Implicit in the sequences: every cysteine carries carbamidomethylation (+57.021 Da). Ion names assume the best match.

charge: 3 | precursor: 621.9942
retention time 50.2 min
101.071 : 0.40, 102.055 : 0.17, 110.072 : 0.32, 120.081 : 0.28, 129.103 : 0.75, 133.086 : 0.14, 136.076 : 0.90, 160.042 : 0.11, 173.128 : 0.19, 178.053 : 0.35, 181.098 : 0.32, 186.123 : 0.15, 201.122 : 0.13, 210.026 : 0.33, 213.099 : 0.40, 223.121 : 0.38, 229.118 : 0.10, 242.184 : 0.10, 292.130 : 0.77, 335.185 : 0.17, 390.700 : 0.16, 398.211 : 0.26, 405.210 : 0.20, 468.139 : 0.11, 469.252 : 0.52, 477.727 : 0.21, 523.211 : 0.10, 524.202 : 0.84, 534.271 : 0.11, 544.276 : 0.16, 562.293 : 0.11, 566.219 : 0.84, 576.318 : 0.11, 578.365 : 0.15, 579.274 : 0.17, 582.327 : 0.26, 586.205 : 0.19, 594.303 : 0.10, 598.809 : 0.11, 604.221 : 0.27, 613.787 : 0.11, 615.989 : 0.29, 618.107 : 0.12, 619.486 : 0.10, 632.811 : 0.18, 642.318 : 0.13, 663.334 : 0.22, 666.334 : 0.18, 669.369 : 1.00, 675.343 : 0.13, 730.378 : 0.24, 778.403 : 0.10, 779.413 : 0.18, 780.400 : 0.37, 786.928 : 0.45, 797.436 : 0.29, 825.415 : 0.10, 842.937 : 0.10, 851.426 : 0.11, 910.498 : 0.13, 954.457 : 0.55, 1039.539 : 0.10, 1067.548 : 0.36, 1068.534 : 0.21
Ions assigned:
213.099: y2 +HG
398.211: y4 +GK
469.252: y5 +A
582.327: y6 +L
669.369: y7 +S
335.185: y7++
797.436: y8 +Q
910.498: y9 +L
1039.539: y10 +E
666.334: y12++ +YE
730.378: y13++ +K
786.928: y14++ +I
292.130: b2 +YQ
405.210: b3 +I
825.415: b6 +KYE
954.457: b7 +E
477.727: b7++
1067.548: b8 +L
534.271: b8++
779.413: y8-H2O
780.400: y8-NH3
390.700: y8-NH3++
778.403: y14-NH3++
632.811: b10-H2O++
615.989: precursor-H2O+++
173.128: int SL-CO
186.123: int GK
201.122: int SL
242.184: int IK
101.071: imm Q
102.055: imm E
110.072: imm H
136.076: imm Y
Assignment: YQIKYEELQSLAGKHG, probability 99%
Chemical formula: C84H130N22O26; Monoisotopic mass: 1862.9527 Da; Precursor mass error: +4.3 ppm; Cleavages seen: 11 of 15; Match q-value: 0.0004; Neutral mass: 1862.961 Da; Order not shown by the fragments: Y1-Q2, Y5-E6, G13-K14, H15-G16

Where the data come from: Species: Homo sapiens. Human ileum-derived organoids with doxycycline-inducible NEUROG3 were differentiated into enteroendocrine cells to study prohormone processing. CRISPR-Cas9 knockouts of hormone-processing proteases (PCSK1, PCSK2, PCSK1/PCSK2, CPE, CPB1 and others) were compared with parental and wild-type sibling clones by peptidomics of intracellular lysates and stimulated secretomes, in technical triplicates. The sample: genotype: wild type. Prep note: protease digestion skipped. Instrument: Orbitrap Exploris 480.